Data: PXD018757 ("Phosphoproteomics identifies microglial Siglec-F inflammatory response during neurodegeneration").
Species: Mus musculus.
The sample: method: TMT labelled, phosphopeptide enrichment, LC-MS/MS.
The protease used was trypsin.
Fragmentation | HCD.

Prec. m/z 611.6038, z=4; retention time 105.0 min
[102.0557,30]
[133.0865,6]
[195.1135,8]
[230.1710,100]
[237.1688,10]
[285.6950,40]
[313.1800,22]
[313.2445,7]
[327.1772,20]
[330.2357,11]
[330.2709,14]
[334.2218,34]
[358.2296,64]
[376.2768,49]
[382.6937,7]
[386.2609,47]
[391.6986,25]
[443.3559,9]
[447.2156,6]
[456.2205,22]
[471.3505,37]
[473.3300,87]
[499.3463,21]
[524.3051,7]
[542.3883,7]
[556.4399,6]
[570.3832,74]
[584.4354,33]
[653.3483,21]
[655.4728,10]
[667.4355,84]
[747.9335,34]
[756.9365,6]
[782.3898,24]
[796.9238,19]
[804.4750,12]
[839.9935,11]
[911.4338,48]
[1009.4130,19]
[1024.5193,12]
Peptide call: [TMT6plex]-QPS[Phospho]EEEIIK[TMT6plex]LAPPPK[TMT6plex] [firm]
Modifications: a TMT 6/10/11-plex tag on the N-terminus, phosphorylation on S3, a TMT 6/10/11-plex tag on K9 and a TMT 6/10/11-plex tag on K15
Elemental formula: C100[13C]12H187N21[15N]3O33P
Calculated mass: 2442.3744 Da
Cleavages seen: 7 of 14
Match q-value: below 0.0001
Source protein: Astrocytic phosphoprotein PEA-15 (Pea15, Q62048)
Taxon: Mus musculus
Order taken from the database: P2-E6, I7-K9, L10-A11
Identified fragments: [(102.0557, "imm. E"), (195.1135, "internal PP"), (230.1710, "whole tag"), (237.1688, "y2 2+"), (285.6950, "y3 2+"), (330.2357, "a1"), (334.2218, "y4 2+"), (358.2296, "b1"), (376.2768, "y1"), (443.3559, "internal IK[TMT6plex]-CO"), (471.3505, "internal IK[TMT6plex]"), (473.3300, "y2"), (524.3051, "b3-H3PO4"), (542.3883, "internal K[TMT6plex]LA"), (570.3832, "y3"), (584.4354, "internal IIK[TMT6plex]"), (653.3483, "b4-H3PO4"), (655.4728, "internal IK[TMT6plex]LA"), (667.4355, "y4"), (747.9335, "b9-H3PO4 2+"), (782.3898, "b5-H3PO4"), (796.9238, "b9 2+"), (804.4750, "b10-H3PO4 2+"), (839.9935, "b11-H3PO4 2+"), (911.4338, "b6-H3PO4"), (1009.4130, "b6"), (1024.5193, "b7-H3PO4")]